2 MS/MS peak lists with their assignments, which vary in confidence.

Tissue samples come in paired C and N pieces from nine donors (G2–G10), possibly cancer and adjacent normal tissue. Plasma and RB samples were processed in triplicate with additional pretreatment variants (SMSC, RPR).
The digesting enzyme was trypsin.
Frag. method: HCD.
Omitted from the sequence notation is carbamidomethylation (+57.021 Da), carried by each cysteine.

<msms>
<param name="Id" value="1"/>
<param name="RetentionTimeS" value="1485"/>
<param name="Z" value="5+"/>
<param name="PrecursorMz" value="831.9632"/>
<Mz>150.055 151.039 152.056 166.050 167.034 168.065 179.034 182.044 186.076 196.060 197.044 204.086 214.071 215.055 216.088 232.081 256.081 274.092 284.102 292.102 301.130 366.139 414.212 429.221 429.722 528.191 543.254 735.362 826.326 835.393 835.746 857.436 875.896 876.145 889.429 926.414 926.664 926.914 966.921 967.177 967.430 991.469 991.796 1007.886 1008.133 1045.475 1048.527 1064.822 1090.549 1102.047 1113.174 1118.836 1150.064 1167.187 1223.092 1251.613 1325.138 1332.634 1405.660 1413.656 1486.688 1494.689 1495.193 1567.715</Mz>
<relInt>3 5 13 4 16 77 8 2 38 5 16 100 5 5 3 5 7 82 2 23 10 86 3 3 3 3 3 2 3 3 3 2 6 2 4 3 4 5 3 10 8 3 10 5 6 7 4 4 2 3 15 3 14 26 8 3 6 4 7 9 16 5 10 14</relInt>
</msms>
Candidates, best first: none found

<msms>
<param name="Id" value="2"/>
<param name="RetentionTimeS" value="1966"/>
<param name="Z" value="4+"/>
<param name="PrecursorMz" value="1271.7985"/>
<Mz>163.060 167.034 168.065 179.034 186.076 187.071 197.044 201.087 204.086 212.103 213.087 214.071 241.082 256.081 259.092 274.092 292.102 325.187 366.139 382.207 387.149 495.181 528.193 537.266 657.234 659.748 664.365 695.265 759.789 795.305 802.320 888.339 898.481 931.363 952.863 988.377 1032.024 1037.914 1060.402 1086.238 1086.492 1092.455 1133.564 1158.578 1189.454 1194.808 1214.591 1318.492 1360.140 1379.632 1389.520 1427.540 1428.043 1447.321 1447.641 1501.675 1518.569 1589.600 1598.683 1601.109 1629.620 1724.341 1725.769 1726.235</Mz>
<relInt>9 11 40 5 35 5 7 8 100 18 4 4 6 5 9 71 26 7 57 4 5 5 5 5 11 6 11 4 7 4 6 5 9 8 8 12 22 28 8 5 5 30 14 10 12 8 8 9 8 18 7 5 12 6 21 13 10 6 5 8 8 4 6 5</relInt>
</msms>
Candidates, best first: unassigned